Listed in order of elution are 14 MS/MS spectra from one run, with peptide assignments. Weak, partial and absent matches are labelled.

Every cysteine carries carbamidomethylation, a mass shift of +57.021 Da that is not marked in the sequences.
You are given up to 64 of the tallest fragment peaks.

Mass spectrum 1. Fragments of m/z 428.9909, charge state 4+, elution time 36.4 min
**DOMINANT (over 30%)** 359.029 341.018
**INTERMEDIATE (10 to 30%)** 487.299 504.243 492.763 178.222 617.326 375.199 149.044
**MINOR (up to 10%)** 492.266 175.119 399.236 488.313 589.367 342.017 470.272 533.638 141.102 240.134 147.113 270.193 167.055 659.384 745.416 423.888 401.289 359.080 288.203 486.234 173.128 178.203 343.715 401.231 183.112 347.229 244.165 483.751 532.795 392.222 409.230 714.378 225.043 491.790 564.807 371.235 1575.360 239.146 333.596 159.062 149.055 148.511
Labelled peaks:
175.119: y1
270.193: b2
375.199: y3
399.236: b3
470.272: b4
486.234: y4-H2O
492.266: y8-H2O++
492.763: y8-NH3++
504.243: y4
617.326: y5
745.416: y6
Call: RLEAK(gg)QQKLEAER
Chance of being right: 90%
Lower-ranked matches: RLEAKQQK(gg)LEAER (prob. 10%)
Calculated mass: 1711.9329 Da; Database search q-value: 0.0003; Protein: Small integral membrane protein 11 (SMIM11, P58511); Protein's organism: Homo sapiens; Precursor neutral mass: 1711.934 Da

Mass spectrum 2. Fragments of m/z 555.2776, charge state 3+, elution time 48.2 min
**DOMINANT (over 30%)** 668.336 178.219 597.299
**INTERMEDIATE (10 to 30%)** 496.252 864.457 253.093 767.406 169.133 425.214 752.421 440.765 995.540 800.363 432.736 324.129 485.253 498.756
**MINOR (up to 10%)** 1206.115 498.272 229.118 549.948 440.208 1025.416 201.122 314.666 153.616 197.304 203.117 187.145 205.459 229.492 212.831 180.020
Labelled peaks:
253.093: b2
324.129: b3
425.214: y3
432.736: y8++
440.208: b7-H2O++
496.252: y4
597.299: y5
668.336: y6
767.406: y7
800.363: b6
864.457: y8
Call: DHAK(gg)FSPVATASYR
Chance of being right: 99%
Calculated mass: 1662.8114 Da; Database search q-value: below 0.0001; Protein: DNA-directed RNA polymerases I and III subunit RPAC1 (POLR1C, O15160); Protein's organism: Homo sapiens; Precursor neutral mass: 1662.811 Da

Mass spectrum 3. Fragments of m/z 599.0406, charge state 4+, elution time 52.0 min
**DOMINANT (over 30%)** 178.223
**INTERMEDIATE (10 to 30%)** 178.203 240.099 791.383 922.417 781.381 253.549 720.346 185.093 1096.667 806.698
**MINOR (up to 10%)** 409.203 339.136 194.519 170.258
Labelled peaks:
240.099: b2-H2O
720.346: y6
791.383: y7
922.417: y8
Call: EQGNIYKPNNK(gg)AMADELSEK
Chance of being right: 35%
Lower-ranked matches: EQGNIYK(gg)PNNKAMADELSEK (prob. 25%); other (prob. 40%)
Precursor neutral mass: 2392.133 Da

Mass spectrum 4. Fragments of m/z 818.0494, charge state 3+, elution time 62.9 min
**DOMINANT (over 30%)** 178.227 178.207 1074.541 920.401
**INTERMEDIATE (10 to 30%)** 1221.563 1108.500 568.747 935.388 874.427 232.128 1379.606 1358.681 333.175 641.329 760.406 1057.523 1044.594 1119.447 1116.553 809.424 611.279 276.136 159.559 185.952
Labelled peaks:
232.128: y2
333.175: y3
568.747: b11++
935.388: b9
1057.523: y9-NH3
1074.541: y9
1119.447: b11-NH3
Call: SGKDGVMEMNSIEPAK(gg)ETTTNV
Chance of being right: 60%
Lower-ranked matches: other (prob. 40%)
Precursor neutral mass: 2451.126 Da

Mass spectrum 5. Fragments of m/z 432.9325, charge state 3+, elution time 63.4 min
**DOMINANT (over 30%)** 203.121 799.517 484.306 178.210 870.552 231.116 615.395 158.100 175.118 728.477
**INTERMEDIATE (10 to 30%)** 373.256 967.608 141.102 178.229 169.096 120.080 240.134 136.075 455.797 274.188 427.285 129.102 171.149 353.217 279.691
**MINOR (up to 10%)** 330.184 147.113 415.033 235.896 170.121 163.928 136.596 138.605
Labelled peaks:
141.102: internal-PA-CO
169.096: internal-PA
175.118: y1
203.121: a2
231.116: b2
240.134: internal-PAA
274.188: y2
330.184: b3
353.217: internal-PAAL
373.256: y3
484.306: y8++
615.395: y4
728.477: y5
799.517: y6
870.552: y7
967.608: y8
Call: MVVPAALK(gg)VVR
Chance of being right: 99%
Calculated mass: 1295.7748 Da; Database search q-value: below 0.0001; Precursor neutral mass: 1295.776 Da

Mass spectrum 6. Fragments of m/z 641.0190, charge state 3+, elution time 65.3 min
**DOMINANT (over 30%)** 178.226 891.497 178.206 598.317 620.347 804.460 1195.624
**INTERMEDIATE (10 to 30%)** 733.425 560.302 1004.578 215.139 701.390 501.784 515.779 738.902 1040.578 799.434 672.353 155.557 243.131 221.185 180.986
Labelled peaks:
515.779: b9++
560.302: y16+++
620.347: y5
733.425: y6
804.460: y7
891.497: y8
1004.578: y9
Call: K(gg)ATEGKTSLSALTQLMK
Chance of being right: 45%
Lower-ranked matches: KATEGK(gg)TSLSALTQLMK (prob. 45%)
Protein: Syntaxin-binding protein 3 (STXBP3, O00186); Protein's organism: Homo sapiens; Precursor neutral mass: 1920.035 Da

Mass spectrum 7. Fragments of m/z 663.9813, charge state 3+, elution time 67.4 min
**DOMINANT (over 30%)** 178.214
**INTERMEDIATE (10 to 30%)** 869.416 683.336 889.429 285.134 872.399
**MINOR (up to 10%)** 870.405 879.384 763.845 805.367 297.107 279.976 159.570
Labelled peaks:
285.134: b2
683.336: y6
869.416: y7
879.384: b7
Call: FHSACLYK(gg)WFTSSNK
Chance of being right: 90%
Calculated mass: 1988.9203 Da; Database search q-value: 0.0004; Protein: E3 ubiquitin-protein ligase listerin (LTN1, O94822); Protein's organism: Homo sapiens; Precursor neutral mass: 1988.922 Da

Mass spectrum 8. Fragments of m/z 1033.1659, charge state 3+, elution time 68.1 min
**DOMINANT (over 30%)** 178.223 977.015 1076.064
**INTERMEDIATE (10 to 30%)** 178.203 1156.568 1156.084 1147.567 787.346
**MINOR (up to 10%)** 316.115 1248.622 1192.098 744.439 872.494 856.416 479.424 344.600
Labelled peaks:
316.115: b3
744.439: y6
787.346: b8
872.494: y7
977.015: y16++
1076.064: y18++
1147.567: y19-NH3++
1156.084: y19++
Call: ADEASELACPTPK(gg)EDGLAQQQTQLNLR
Chance of being right: 60%
Lower-ranked matches: other (prob. 40%)
Precursor neutral mass: 3096.476 Da

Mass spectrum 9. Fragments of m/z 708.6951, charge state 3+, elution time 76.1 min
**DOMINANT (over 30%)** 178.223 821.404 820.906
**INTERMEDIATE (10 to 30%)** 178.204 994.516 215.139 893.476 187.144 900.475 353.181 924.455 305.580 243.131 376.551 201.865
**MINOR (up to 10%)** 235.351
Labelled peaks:
215.139: a2
243.131: b2
353.181: b3-H2O
820.906: y14++
821.404: y14++ isotope
893.476: y7
994.516: y8
Call: ELQLPSMSMLTSK(gg)TSTQK
Chance of being right: 55%
Lower-ranked matches: ELQLPSMSMLTSKTSTQK(gg) (prob. 5%); other (prob. 40%)
Precursor neutral mass: 2123.063 Da

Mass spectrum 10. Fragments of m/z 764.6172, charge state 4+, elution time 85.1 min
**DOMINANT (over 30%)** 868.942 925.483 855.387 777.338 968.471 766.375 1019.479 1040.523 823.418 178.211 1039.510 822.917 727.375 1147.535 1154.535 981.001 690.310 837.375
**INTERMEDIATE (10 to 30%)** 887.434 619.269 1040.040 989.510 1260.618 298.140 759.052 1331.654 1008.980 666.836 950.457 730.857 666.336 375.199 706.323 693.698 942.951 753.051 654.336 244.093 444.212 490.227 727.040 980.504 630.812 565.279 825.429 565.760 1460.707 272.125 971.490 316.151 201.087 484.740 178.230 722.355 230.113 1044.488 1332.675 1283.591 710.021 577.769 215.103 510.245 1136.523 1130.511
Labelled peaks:
201.087: internal-AE
215.103: internal-DV
244.093: internal-DQ
272.125: internal-AEA
316.151: a3
375.199: y3
484.740: b8++
490.227: y4
510.245: y8++
565.760: y9-NH3++
577.769: b10++
619.269: y5
630.812: y10++
666.336: y11++
666.836: y11++ isotope
690.310: y6
706.323: b12++
730.857: y12++
766.375: y13++
777.338: y7
822.917: y14++
823.418: y14++ isotope
837.375: b7-H2O
855.387: b7
887.434: y15++
942.951: y16-NH3++
950.457: b8-H2O
968.471: b8
1008.980: y17++
1019.479: y8
1039.510: b9
1044.488: y18++
1130.511: y9-NH3
1136.523: b10-H2O
1147.535: y9
1154.535: b10
1260.618: y10
1331.654: y11
1460.707: y12
Call: EDVRPEEIADQELAEALQK(gg)SAEDAER
Chance of being right: 99%
Calculated mass: 3054.4378 Da; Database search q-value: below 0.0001; Protein: Protein DDI1 homolog 2 (DDI2, Q5TDH0); Protein's organism: Homo sapiens; Precursor neutral mass: 3054.440 Da

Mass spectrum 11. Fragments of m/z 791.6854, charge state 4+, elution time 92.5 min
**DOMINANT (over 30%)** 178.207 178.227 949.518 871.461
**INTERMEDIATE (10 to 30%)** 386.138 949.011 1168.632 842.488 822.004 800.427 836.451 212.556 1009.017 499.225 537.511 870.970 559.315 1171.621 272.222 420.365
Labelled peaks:
559.315: y5
842.488: b6
870.970: y16++
949.011: y18++
949.518: y18++ isotope
1168.632: b10
1171.621: y10
Call: MK(gg)LLIEPTAGVGVAAVLSQHFQTVSPEVK
Chance of being right: 60%
Lower-ranked matches: other (prob. 40%)
Precursor neutral mass: 3162.712 Da

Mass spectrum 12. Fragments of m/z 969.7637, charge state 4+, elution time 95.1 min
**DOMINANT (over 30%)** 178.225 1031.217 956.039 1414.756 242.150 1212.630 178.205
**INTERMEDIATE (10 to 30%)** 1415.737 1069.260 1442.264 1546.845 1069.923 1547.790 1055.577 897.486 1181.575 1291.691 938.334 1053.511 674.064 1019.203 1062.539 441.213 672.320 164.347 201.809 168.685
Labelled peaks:
242.150: b2
672.320: b6
956.039: y17++
1031.217: y28+++
1055.577: y9
1414.756: y12
Call: LQSDDILPLGK(gg)DSGPLSDPITGKPYVPLLEAEEVR
Chance of being right: 55%
Lower-ranked matches: other (prob. 45%)
Precursor neutral mass: 3875.026 Da

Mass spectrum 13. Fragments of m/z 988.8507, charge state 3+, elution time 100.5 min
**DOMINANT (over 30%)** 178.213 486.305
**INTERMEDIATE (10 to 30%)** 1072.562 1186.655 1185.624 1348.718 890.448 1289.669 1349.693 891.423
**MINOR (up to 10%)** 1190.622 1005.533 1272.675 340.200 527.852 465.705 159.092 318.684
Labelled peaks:
159.092: immonium W
340.200: internal-PK(gg)
486.305: y3
890.448: b14++
1072.562: y9
1185.624: y10
1190.622: b9
1272.675: b10-NH3
1289.669: b10
1348.718: y11
Call: IKDYLEELWVQAQYITDAEGLPK(gg)K
Chance of being right: 85%
Lower-ranked matches: other (prob. 15%)
Calculated mass: 2963.5280 Da; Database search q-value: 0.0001; Protein: E3 ubiquitin-protein ligase RNF213 (RNF213, Q63HN8); Protein's organism: Homo sapiens; Precursor neutral mass: 2963.530 Da

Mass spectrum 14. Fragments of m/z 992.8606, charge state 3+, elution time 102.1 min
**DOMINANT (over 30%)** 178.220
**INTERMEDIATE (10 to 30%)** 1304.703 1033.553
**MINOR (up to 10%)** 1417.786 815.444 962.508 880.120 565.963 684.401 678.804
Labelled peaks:
684.401: y6
815.444: y7
962.508: y8
1033.553: y9
1304.703: y12
1417.786: y13
Call: LASK(gg)GTGAGEFQGQLLGTIAFMAPEVLR
Chance of being right: 60%
Lower-ranked matches: other (prob. 40%)
Precursor neutral mass: 2975.560 Da

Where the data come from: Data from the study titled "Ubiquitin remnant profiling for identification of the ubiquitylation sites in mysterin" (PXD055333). The sample derives from Homo sapiens. Recorded for this sample: strain: HEK293T; material: cells; genotype: mysterin wild type overexpression; extract: K-ε-GG ubiquitin remnant peptide enrichment. Cleaved with trypsin. Instrument = Orbitrap Fusion Lumos; fragmentation = HCD.